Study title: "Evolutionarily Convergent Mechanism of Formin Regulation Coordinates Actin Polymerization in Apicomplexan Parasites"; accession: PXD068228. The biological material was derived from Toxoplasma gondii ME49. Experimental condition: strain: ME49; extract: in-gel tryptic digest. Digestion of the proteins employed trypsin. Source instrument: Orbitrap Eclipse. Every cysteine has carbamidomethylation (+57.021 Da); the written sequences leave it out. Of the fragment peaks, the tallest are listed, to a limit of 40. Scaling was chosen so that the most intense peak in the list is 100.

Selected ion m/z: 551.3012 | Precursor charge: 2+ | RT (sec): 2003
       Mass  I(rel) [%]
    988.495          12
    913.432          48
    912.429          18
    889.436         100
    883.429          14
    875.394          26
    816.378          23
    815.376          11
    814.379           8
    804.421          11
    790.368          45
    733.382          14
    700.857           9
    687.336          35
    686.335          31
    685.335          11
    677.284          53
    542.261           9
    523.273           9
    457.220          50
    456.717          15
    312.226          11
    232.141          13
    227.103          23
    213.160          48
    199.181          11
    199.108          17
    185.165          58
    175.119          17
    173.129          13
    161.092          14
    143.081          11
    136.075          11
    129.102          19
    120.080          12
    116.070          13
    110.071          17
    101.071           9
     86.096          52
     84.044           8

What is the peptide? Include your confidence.
  IVVLSNEDGR	very strong, 99%

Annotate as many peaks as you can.
y1 +R 175.119
y2 +G 232.141
y6 677.284
y7 +L 790.368
y8 +V 889.436
b2 +IV 213.160
b3 +V 312.226
a2 185.165
immonium E-H2O 84.044
immonium L/I 86.096

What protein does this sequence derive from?
ATP-binding cassette transporter ABC.B1 (ABCB1, A0A125YSH6), residues 1304 to 1313.

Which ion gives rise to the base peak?
At m/z 889.436 the ion is y8, which denotes the last 8 residues (VLSNEDGR), charge 1+.